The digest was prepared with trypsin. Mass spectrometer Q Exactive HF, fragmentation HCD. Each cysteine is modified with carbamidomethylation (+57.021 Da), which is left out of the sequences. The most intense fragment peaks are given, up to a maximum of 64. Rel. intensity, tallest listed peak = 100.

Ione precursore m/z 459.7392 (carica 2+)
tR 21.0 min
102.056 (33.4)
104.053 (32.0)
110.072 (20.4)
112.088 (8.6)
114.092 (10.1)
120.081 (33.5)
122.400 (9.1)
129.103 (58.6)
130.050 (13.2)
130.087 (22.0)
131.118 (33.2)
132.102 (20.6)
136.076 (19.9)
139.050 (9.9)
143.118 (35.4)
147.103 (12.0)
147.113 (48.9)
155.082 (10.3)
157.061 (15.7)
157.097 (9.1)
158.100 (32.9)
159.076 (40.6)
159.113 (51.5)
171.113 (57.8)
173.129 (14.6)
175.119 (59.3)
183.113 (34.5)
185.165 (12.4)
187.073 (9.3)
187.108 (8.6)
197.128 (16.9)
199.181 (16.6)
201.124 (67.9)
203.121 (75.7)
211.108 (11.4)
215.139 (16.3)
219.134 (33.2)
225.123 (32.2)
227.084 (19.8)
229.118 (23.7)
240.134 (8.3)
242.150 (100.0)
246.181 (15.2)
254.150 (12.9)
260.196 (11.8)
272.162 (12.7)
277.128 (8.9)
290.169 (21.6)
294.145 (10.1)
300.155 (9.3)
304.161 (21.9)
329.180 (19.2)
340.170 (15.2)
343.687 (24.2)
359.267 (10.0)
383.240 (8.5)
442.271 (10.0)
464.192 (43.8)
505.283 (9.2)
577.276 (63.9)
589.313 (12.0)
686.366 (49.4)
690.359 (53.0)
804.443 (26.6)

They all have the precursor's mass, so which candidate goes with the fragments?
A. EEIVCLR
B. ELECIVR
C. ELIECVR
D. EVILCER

Answer: D, EVILCER. Totals of matched b and y ions: 1 for A, 1 for B, 1 for C and 6 for D.

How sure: 95%
Fragment assignments:
y1: 175.119
y2: 304.161
y3: 464.192
y4: 577.276
y5: 690.359
b2: 229.118
b2-H2O: 211.108
a1: 102.056
a2: 201.124
Imm-R-NH3: 112.088